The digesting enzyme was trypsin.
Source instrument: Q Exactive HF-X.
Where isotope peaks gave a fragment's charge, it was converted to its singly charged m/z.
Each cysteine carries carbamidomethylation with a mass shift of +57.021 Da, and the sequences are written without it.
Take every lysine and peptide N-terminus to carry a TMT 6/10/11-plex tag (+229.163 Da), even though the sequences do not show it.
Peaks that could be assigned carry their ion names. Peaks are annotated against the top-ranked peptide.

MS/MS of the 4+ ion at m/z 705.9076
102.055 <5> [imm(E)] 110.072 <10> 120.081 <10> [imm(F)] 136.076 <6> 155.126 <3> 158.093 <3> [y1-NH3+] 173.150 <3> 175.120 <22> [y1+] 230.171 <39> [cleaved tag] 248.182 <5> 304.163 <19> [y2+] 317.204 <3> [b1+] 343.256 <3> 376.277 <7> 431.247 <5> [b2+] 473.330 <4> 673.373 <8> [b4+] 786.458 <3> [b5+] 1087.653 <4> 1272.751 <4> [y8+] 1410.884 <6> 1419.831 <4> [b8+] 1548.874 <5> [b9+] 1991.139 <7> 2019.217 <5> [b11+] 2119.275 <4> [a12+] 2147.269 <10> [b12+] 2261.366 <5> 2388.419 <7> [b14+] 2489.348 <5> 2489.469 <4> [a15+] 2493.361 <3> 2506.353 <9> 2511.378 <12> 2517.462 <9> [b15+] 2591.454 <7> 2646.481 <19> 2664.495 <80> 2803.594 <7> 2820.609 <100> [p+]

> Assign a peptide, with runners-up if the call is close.
SNLELFKEELKQIQEER, 0.99